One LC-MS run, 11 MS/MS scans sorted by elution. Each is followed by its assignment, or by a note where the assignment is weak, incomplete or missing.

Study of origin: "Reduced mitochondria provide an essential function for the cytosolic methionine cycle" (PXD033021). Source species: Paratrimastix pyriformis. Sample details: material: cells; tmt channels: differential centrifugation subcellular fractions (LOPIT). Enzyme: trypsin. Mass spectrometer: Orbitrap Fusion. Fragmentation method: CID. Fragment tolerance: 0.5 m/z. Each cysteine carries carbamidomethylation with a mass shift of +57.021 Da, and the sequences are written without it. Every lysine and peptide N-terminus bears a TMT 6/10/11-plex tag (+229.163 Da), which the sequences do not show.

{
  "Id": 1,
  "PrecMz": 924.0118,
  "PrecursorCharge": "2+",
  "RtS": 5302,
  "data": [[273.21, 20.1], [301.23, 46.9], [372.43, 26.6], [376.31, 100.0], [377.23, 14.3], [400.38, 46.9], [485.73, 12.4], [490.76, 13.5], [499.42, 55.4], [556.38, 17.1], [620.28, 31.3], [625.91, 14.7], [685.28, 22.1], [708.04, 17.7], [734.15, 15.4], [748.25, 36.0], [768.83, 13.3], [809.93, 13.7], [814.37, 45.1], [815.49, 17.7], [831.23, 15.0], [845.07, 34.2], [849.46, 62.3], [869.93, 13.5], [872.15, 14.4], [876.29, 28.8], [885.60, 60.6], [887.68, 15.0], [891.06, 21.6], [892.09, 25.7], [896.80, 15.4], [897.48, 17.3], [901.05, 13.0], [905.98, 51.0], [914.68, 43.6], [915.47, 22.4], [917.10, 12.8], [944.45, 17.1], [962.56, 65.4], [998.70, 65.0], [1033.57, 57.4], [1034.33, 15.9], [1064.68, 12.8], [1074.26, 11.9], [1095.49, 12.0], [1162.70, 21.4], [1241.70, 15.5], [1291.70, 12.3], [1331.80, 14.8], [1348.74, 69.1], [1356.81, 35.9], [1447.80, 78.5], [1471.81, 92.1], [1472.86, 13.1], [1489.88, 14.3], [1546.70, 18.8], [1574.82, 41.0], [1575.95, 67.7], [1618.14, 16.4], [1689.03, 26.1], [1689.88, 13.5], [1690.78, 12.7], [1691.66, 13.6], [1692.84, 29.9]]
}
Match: AVVGEEALTQEDK [high]
Bonds covered: 12 of 12
Annotation: y1 (376.31), b12 (1471.81), y11 (1447.80), y10 (1348.74), y6 (962.56), b8 (998.70), y5 (849.46), b7 (885.60), y7 (1033.57), b3 (499.42), b1 (301.23), b2 (400.38), b6 (814.37), prec-18(2+) (914.68), y4 (748.25), b11 (1356.81), y3 (620.28), a2 (372.43), y8 (1162.70), a1 (273.21), b6+i (815.49), b4 (556.38), y1+i (377.23), b12+i (1472.86), y9 (1291.70)

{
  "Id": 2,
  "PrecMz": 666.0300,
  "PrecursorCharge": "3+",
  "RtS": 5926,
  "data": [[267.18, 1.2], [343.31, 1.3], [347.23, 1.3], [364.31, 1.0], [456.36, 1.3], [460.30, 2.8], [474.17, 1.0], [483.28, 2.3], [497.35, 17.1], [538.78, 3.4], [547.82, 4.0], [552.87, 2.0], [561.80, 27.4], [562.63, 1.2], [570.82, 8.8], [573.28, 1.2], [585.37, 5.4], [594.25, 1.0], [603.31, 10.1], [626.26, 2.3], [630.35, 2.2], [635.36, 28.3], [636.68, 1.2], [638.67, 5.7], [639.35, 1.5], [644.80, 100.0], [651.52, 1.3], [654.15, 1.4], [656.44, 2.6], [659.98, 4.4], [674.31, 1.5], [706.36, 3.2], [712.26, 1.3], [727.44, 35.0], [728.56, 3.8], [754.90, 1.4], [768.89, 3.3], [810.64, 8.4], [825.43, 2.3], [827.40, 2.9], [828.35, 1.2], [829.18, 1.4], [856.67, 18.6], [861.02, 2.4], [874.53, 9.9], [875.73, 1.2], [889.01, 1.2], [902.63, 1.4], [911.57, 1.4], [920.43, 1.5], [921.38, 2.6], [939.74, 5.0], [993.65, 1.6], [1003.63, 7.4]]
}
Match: LIEAAEHEM[+15.9949]PGLLATR [high]
Bonds covered: 10 of 15
Annotation: y7 or b5 (727.44), y11(2+) or b9(2+) (635.36), b8(2+) or y10-18(2+) (561.80), b6 (856.67), b7(2+) (497.35), y8 (874.53), y10(2+) (570.82), y9 (1003.63), b3 (585.37), b12(2+) (768.89), y13(2+) (706.36), y15(2+) (827.40), y4 (460.30), b4 (656.44), b14(2+) (861.02), b13(2+) (825.43), y6 (630.35), y8+i (875.73)

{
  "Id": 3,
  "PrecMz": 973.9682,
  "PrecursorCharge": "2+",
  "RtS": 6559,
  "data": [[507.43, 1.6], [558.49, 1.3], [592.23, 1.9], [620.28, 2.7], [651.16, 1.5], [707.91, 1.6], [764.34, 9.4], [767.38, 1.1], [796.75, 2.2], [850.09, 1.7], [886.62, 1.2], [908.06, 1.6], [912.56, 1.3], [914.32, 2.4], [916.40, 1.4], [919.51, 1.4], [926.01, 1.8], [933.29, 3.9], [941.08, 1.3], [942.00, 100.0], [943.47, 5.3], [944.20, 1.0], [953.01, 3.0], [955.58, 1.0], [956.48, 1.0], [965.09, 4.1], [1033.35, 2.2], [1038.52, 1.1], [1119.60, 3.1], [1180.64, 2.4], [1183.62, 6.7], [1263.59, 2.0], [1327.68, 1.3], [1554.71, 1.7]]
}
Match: YNIM[+15.9949]FGPDICGTGTR [high]
Bonds covered: 4 of 14
Annotation: y7 (764.34), b8 (1183.62), a6 (943.47), prec-18(2+) (965.09), b3 (620.28), b5 (914.32), y11 (1180.64), y10 (1033.35)

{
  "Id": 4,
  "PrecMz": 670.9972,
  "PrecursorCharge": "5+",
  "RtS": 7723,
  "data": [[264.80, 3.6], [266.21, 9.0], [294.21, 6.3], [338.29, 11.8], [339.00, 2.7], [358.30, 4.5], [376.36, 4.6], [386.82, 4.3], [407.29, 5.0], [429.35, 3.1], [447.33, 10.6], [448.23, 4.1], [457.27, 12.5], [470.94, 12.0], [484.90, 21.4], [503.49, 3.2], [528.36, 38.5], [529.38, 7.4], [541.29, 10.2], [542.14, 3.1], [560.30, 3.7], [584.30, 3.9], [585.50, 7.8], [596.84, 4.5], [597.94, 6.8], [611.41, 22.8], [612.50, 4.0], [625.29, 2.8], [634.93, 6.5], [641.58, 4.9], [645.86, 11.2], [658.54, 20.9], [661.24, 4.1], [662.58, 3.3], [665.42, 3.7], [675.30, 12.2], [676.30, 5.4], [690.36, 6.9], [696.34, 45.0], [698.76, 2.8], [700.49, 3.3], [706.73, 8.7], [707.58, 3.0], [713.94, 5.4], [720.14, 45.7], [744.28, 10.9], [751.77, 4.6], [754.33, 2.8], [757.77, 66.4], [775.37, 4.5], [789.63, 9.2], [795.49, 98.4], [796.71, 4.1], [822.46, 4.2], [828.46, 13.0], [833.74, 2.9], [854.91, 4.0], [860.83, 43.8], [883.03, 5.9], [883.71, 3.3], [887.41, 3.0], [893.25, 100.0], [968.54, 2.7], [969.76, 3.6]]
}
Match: QVAM[+15.9949]PPVLLAPIRPDIVHFVHTNLAK [high]
Bonds covered: 11 of 25
Annotation: y22(3+) or b22(3+) (893.25), y19(3+) (795.49), y18(3+) (757.77), y17(3+) (720.14), y16(3+) (696.34), y13(2+) or y21(3+) (860.83), b3 (528.36), b7(2+) (484.90), y20(3+) (828.46), b2 (457.27), b4 (675.30), y2 (447.33), b8(2+) (541.29), b3+i (529.38), b4+i (676.30), y1 (376.36), y2+i (448.23), y3 (560.30), b7 (968.54)

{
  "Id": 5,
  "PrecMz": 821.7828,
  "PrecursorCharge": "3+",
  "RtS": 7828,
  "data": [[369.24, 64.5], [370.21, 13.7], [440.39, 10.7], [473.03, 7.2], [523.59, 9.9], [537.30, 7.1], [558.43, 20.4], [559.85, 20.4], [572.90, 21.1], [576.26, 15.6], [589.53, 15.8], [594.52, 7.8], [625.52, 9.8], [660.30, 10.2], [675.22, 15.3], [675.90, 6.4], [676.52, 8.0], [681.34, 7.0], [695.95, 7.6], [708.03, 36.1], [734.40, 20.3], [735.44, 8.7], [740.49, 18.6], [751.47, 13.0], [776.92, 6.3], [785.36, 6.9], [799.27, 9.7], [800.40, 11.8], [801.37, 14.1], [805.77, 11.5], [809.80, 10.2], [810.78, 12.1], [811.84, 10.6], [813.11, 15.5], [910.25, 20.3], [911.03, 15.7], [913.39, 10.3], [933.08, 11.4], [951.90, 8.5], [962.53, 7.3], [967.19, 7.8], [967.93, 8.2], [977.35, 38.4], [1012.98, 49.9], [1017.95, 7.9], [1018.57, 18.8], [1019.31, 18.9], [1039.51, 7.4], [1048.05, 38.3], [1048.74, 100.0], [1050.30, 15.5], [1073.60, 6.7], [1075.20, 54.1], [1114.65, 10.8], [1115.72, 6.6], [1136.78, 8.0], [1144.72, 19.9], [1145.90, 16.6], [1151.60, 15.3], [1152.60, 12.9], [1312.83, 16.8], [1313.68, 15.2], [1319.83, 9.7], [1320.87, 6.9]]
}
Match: M[+15.9949]IMLPLEAPAPAATATGAAAPPR [low]; else MIM[+15.9949]LPLEAPAPAATATGAAAPPR [very low]
These differ only in where the modification sits.
Annotation (best match): y3 (369.24), b19(2+) (1012.98), b18(2+) (977.35), b20(2+) (1048.05), b4 (734.40), b8 (1144.72), y8 (740.49), b10 (1312.83), b8+i (1145.90), y13(2+) (576.26), y13 (1151.60), b10+i (1313.68), y3+i (370.21), y13+i (1152.60), y4 (440.39), y15(2+) (660.30), y15 (1319.83), b4+i (735.44), y16(2+) (695.95), y15+i (1320.87), b7 (1073.60)

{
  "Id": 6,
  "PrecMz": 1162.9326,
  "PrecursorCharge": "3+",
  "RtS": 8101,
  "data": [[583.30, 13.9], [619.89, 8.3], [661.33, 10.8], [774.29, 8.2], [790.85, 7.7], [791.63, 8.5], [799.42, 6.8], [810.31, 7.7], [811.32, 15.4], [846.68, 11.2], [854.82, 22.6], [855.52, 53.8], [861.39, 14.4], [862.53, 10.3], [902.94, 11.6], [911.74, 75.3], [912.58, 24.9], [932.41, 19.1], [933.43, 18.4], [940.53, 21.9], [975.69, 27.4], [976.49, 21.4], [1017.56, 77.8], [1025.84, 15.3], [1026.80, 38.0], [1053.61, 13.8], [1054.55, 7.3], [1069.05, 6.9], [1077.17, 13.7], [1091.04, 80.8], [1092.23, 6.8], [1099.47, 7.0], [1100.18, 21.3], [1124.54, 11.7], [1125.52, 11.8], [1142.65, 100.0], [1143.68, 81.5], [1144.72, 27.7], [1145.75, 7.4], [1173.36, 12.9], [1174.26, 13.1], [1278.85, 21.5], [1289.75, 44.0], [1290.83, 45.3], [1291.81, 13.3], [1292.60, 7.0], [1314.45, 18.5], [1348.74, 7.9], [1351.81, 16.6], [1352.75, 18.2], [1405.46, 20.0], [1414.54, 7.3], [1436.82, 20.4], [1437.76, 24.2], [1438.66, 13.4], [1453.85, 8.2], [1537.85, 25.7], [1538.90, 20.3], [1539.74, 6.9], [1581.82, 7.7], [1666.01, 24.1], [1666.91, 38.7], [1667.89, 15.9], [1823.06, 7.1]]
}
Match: HTDVQGGEAGGITQQIGATFFPIASIQEQTR [high]
Bonds covered: 15 of 30
Annotation: y10 (1142.65), y10+i (1143.68), b16(2+) (911.74), y11 (1289.75), b18(2+) (975.69), y13 (1537.85), y15 (1666.01), b15(2+) (854.82), y12 (1436.82), y13+i (1538.90), y8 (932.41), b12 (1351.81), y7 (861.39), b3 (583.30), b8 (1053.61), b21(2+) or y22-18(2+) (1173.36), y20(2+) or y10-17 (1125.52), b9 (1124.54), y5 (661.33), y7+i (862.53), b11(2+) (619.89), b14(2+) (790.85), b8+i (1054.55), b20(2+) (1099.47), y19(2+) (1069.05)

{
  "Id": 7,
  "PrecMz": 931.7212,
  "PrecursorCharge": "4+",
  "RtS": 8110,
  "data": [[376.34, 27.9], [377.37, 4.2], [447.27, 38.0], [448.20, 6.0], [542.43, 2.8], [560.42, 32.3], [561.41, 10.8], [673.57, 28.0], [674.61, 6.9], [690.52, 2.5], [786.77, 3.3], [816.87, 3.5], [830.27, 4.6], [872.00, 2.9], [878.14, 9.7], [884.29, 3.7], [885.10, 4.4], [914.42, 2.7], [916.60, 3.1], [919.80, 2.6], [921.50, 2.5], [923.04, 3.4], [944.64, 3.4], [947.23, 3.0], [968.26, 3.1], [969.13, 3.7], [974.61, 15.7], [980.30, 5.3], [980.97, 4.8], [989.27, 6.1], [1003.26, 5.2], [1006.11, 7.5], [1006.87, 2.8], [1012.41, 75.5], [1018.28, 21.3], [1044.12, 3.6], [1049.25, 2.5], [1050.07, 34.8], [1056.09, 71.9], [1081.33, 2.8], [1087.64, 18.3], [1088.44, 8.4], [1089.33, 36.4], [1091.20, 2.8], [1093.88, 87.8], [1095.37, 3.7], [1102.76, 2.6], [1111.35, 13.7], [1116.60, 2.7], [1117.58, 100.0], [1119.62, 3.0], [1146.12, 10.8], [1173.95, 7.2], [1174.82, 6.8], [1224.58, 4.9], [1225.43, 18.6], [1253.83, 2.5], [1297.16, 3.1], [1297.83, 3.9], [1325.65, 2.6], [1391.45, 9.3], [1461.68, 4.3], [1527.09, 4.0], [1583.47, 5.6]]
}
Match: EAESCDCLQGFQIAHSLGGGTGSGMGTLLIAK [fairly high]
Bonds covered: 10 of 31
Annotation: y29(3+) (1056.09), y2 (447.27), y29-18(3+) (1050.07), y3 (560.42), y4 (673.57), y1 (376.34), y3+i (561.41), y4+i (674.61), y2+i (448.20), b21(2+) (1224.58), y1+i (377.37), y7 (944.64), y5 (786.77), b7 (1081.33), b6 (921.50)

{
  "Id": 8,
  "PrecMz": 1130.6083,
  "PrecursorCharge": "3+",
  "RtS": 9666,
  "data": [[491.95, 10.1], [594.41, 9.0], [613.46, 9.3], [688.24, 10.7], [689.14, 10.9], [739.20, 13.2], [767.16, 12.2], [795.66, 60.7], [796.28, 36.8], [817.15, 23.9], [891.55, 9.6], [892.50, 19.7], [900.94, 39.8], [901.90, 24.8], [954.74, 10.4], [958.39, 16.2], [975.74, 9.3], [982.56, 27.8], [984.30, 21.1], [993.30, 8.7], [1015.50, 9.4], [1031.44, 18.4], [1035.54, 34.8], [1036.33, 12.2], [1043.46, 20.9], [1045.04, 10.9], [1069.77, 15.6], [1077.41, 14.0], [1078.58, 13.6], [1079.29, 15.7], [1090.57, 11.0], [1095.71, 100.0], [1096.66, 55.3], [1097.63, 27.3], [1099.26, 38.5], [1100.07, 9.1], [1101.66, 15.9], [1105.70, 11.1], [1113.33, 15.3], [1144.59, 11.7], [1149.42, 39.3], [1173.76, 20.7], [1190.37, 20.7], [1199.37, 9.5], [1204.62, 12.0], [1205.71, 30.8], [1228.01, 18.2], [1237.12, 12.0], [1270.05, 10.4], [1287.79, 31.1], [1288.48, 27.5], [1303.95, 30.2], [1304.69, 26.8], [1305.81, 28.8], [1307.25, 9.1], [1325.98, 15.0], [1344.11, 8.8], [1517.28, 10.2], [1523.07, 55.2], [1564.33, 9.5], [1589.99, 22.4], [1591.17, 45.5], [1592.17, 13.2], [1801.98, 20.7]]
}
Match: AQLAVGNVLPIGNLPEGTIICNVEQNVGDR [fairly high]
Bonds covered: 8 of 29
Annotation: b9 (1095.71), b14(2+) (795.66), b9+i (1096.66), y16(2+) (900.94), y20(2+) (1099.26), b11 (1305.81), b8 (982.56), b14 (1589.99), y19(2+) (1043.46), y10 (1190.37), y22(2+) (1204.62), y20-18(2+) (1090.57), y6 (688.24), b8(2+) (491.95), b4 (613.46)

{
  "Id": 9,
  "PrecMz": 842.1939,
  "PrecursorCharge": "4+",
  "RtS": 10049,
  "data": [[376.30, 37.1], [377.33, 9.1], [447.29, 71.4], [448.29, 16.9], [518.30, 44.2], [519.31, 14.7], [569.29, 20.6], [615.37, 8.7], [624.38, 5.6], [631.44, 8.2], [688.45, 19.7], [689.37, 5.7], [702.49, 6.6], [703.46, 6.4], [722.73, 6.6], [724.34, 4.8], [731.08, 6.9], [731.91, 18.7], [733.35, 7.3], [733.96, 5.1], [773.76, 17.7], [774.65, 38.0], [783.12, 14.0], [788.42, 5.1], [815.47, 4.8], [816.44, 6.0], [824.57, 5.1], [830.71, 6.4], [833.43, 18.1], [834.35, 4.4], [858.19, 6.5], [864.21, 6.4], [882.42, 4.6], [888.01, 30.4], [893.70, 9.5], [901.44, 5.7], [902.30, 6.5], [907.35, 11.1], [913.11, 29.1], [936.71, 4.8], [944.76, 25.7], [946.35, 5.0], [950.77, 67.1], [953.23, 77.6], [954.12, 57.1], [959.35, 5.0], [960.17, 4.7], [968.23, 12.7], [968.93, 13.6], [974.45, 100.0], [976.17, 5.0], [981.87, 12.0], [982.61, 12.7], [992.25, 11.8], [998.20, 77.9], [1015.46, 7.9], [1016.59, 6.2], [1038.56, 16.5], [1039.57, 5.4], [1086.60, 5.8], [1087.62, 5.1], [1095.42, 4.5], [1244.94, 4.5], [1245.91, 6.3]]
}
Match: SGAAVSMPGMMDTVLNLGLNDTTTAGLAAK [fairly high]
Bonds covered: 12 of 29
Annotation: b17(2+) (953.23), y2 (447.29), y17(2+) (950.77), y3 (518.30), y1 (376.30), y5 (688.45), b7 (833.43), y2+i (448.29), y3+i (519.31), b18(2+) (981.87), y1+i (377.33), b5 (615.37), y4 (631.44), b6 (702.49), y16(2+) (901.44), y5+i (689.37), b7-18 (815.47), b7+i (834.35)

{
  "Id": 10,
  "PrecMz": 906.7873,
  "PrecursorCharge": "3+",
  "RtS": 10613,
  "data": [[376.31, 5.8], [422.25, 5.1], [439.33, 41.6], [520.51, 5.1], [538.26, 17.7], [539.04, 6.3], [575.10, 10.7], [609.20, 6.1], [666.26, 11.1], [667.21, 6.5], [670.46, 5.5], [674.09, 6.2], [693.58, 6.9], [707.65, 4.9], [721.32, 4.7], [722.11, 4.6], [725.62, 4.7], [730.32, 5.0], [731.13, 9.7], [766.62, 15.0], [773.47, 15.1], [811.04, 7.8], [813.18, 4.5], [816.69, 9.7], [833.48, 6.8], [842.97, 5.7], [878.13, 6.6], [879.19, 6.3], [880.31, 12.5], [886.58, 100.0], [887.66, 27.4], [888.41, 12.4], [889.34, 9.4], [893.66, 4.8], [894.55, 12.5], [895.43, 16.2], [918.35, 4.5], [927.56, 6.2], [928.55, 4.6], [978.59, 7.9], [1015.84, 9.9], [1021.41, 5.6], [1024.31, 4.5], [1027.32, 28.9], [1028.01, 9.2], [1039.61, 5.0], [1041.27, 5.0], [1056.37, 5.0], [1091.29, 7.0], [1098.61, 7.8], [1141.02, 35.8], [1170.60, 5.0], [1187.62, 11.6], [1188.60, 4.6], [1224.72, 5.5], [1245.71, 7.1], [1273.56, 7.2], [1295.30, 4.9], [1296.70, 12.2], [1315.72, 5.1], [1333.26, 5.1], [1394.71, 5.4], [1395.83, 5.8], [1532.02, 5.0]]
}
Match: MDLLAIPDFSAGAMENFGAVTYR [high]
Bonds covered: 11 of 22
Annotation: b6 (886.58), y3 (439.33), b20(2+) (1141.02), b17(2+) (1027.32), b6+i (887.66), y4 (538.26), b5 (773.47), b13(2+) (766.62), y10 (1187.62), y6 (666.26), b12(2+) (731.13), y15(2+) (811.04), b8 (1098.61), b9 (1245.71), b19(2+) (1091.29), y8 (927.56), y12 (1315.72), y3-17 (422.25), y8+i (928.55), y10+i (1188.60)

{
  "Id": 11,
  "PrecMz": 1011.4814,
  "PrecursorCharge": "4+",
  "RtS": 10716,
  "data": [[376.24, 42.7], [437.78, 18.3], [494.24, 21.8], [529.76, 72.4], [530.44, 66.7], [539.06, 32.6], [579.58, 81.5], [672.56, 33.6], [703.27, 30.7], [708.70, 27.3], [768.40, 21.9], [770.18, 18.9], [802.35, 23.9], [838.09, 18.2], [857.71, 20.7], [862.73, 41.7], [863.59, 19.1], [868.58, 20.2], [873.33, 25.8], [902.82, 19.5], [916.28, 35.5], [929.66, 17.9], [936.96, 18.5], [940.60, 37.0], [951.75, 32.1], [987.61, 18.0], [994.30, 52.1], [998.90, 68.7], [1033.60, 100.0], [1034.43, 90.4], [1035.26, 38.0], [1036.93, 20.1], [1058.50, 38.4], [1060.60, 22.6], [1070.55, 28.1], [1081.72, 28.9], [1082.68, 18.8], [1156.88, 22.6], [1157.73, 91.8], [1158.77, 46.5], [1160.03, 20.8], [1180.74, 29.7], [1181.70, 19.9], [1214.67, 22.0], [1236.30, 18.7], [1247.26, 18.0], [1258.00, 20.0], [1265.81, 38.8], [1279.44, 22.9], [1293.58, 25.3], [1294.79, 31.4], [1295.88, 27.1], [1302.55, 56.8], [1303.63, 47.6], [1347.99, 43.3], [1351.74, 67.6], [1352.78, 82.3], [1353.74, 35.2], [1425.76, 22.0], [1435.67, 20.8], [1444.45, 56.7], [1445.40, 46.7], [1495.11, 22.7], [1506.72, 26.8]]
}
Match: AEASDVANAVWDGTDAVM[+15.9949]LSAETAAGNFPVEAVTMMR [fairly high]
Bonds covered: 14 of 36
Annotation: y9 (1033.60), b10 (1157.73), y12 (1351.74), b10+i (1158.77), y16(2+) (862.73), b9 (1058.50), y11 (1294.79), b5 (703.27), y10 (1180.74), b19(2+) (1081.72), y11+i (1295.88), b7 (873.33), y25(2+) (1293.58), b6 (802.35), y22(2+) (1156.88), y10+i (1181.70), b8 (987.61)